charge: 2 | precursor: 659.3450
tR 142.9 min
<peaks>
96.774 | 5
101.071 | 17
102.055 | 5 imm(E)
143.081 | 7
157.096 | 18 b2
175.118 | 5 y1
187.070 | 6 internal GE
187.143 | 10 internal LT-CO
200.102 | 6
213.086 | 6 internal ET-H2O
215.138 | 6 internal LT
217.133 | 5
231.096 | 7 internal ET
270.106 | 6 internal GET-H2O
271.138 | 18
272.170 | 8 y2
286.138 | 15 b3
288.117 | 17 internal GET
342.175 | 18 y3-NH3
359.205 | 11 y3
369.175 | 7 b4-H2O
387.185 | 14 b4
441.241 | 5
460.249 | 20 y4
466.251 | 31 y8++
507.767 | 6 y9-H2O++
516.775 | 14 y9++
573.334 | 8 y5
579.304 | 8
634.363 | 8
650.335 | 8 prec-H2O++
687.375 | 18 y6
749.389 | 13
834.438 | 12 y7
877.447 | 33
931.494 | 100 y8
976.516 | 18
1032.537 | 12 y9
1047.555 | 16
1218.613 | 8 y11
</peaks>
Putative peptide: VGETPFNLTSPR
ID confidence: 99%
Mods: none
Calculated mass: 1316.6725 Da
Precursor error: +2.3 ppm
Explained intensity: 71%
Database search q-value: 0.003
Observed mass: 1316.675 Da
Residues whose order the peaks leave open: none

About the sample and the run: Conditions of this sample: organism: Synechococcus; treatment: cyanophage infection. Proteins were digested with trypsin. Fragmentation was carried out by HCD, with Q Exactive as the instrument.